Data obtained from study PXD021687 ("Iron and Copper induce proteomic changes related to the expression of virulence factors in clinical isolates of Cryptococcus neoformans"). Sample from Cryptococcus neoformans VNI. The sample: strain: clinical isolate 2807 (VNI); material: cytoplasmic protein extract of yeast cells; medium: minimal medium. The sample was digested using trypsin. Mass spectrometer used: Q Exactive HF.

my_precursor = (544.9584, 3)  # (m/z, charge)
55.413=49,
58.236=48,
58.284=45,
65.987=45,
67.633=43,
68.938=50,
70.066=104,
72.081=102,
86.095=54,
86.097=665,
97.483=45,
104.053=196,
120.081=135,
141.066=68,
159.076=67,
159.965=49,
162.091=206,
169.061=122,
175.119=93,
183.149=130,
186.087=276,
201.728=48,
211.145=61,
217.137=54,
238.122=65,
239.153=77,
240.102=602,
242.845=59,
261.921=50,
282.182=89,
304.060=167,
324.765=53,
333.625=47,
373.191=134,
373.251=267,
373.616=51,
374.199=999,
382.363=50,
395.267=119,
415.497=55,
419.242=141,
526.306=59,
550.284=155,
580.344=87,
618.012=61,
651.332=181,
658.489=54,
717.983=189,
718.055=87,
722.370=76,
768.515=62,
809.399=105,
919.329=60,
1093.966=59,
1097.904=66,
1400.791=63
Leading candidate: ANPIALMLSATMMLR
Conf.: 99%
Other possibilities: none close
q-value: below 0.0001 | Source protein: Isocitrate dehydrogenase [NAD] subunit 1, mitochondrial (CNAG_07851, J9VXW3) | Protein's organism: Cryptococcus neoformans | Residues whose order the peaks leave open: A1-N2, P3-L6, M7-L8, M13-L14
Annotated peaks: imm P = 70.066; imm L/I = 86.097; imm M = 104.053; b2-NH3 = 169.061; y1 = 175.119; b2 = 186.087; PIA internal = 282.182; PIAL internal = 395.267; y3 = 419.242; PIALM internal = 526.306; y4 = 550.284; b6 = 580.344; y5 = 651.332; y6 = 722.370; y7 = 809.399